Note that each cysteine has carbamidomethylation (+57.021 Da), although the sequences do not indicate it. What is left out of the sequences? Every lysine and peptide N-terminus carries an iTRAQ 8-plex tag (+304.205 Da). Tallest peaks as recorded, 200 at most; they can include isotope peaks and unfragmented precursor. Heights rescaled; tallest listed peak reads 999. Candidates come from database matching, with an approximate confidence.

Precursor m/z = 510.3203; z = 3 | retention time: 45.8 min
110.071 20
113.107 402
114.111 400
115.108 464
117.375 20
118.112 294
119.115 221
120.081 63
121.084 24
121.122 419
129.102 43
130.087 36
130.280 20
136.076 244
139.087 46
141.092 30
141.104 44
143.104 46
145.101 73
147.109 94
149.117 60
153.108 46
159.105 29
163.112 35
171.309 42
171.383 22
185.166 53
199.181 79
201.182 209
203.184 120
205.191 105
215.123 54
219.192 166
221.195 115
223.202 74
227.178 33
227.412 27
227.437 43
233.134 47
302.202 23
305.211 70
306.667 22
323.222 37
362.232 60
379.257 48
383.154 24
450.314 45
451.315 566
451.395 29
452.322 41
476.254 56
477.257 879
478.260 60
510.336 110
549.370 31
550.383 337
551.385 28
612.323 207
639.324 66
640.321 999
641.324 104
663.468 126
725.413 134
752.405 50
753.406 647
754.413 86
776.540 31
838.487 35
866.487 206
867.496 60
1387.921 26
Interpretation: GDYILIVK
Match confidence: 99%
Not ruled out: none close
Monoisotopic mass: 1527.9486 Da
Error: -6.2 ppm
Intensity explained: 74%
Protein: Filamin C (FLNC, A0A452FH25)
Protein positions: 2697-2704
Organism: Capra hircus
Measured neutral mass: 1527.939 Da
Order taken from the database: none
Matched peaks:
b3+: 640.321
b2+: 477.257
b4+: 753.406
y1+: 451.315
reporter: 115.108
reporter: 121.122
reporter: 113.107
reporter: 114.111
y2+: 550.383
reporter: 118.112
Y immonium: 136.076
reporter: 119.115
a3+: 612.323
b5+: 866.487
a4+: 725.413
y3+: 663.468
b3+ isotope: 641.324
b4+ isotope: 754.413
whole tag: 305.211
b2+ isotope: 478.260
b1+: 362.232
b5+ isotope: 867.496
y1+ isotope: 452.322
a5+: 838.487
y2+ isotope: 551.385

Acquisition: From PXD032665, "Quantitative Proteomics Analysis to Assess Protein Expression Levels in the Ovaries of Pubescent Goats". The sample comes from Capra hircus. The sample: strain: Anhui white goat; material: ovary; itraq mix: prepubertal and pubertal ovaries. Digestion was done with trypsin. Which instrument? Q Exactive HF.